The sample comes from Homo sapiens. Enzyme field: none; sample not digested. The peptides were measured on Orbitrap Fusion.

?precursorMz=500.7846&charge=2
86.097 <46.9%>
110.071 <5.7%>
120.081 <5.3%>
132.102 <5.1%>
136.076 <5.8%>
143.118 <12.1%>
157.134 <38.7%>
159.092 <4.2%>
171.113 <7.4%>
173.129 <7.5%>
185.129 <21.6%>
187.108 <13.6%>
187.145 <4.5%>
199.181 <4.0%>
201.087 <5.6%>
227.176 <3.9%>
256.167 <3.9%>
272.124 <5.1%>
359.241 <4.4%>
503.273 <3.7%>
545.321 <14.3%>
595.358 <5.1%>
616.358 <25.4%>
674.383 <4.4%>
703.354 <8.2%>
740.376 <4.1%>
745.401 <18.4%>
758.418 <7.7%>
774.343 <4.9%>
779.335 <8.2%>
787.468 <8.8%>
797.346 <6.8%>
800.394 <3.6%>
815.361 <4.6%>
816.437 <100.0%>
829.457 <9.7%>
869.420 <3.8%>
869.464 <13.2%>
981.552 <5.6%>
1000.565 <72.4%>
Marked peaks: 132.102: y1 +L; 359.241: y3 +AR; 545.321: y4 +W; 616.358: y5 +A; 745.401: y6 +E; 816.437: y7 +A; 185.129: b2 +AI; 256.167: b3 +A; 869.464: b8; 157.134: a2; 1000.565: p; 201.087: int AE; 272.124: int AEA; 86.097: imm(L/I); 159.092: imm(W)
Peptide call: AIAEAWARL
Probability: 99%
PTMs: none
Monoisotopic mass: 999.5502 Da
Precursor mass error: +4.5 ppm
Backbone bonds with an ion: 6 of 8
Precursor neutral mass: 999.555 Da